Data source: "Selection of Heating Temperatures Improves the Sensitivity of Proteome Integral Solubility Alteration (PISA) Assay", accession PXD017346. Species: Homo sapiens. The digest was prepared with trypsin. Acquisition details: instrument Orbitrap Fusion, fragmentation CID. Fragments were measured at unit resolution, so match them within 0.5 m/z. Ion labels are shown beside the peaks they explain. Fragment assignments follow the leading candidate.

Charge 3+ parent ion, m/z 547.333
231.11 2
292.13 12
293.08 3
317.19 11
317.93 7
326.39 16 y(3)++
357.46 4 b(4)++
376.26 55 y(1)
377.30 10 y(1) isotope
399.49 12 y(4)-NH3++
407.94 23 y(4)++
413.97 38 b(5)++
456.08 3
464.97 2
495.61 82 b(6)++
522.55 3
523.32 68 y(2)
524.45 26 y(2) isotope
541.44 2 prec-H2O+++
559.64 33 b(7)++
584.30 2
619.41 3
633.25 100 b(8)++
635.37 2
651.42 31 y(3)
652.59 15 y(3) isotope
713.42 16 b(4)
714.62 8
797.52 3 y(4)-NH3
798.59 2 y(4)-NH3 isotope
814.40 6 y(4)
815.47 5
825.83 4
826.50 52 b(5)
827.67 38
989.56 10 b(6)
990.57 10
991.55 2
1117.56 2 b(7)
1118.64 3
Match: (tmt)-ILQELYQFK(tmt)
Estimated probability: 99%
Modifications: a TMT 6/10/11-plex tag on the N-terminus and a TMT 6/10/11-plex tag on K9
Elemental formula: C73[13C]8H128N14[15N]2O19
Calculated monoisotopic mass: 1638.9751 Da
Protein: UPF0489 protein C5orf22 (C5orf22, Q49AR2)
Taxon: Homo sapiens
Observed mass: 1638.977 Da
Order not shown by the fragments: I1-E4